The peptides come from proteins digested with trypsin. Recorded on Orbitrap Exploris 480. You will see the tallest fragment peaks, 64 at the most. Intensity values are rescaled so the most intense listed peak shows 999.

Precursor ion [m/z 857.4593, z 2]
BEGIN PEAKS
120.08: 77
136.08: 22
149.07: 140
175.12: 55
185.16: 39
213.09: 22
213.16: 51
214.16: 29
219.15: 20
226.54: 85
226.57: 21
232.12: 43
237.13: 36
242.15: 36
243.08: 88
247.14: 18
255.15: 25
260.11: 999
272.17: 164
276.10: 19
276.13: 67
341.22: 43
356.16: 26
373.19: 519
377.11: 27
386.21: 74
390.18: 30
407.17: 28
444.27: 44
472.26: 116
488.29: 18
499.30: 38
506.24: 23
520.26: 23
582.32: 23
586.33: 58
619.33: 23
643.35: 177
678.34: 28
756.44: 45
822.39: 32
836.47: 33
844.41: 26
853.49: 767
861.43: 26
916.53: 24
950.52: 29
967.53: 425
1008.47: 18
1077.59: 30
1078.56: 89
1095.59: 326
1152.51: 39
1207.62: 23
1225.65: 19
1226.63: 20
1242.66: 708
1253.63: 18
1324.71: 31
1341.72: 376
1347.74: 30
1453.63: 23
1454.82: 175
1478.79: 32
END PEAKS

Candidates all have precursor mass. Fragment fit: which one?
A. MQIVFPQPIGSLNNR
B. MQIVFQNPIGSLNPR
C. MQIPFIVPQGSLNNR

B, i.e. MQIVFQNPIGSLNPR. How many b and y ions match? 9 for A, 18 for B and 5 for C.

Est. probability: 0.99
Assigned peaks:
| m/z | ion |
|---|---|
| 120.08 | Imm-F |
| 175.12 | y1 |
| 185.16 | int IV-CO |
| 213.16 | int IV |
| 214.16 | int QI-CO |
| 219.15 | int VF-CO |
| 242.15 | int QI |
| 243.08 | b2-NH3 |
| 247.14 | int VF |
| 255.15 | y2-NH3 |
| 260.11 | b2 |
| 272.17 | y2 |
| 276.13 | int FQ |
| 341.22 | int QIV |
| 356.16 | b3-NH3 |
| 373.19 | b3 |
| 386.21 | y3 |
| 390.18 | int FQN |
| 444.27 | a4 |
| 472.26 | b4 |
| 488.29 | int QIVF |
| 499.30 | y4 |
| 582.32 | int PIGSLN |
| 586.33 | y5 |
| 619.33 | b5 |
| 643.35 | y6 |
| 756.44 | y7 |
| 844.41 | b7-NH3 |
| 853.49 | y8 |
| 861.43 | b7 |
| 967.53 | y9 |
| 1078.56 | y10-NH3 |
| 1095.59 | y10 |
| 1242.66 | y11 |
| 1324.71 | y12-NH3 |
| 1341.72 | y12 |
| 1454.82 | y13 |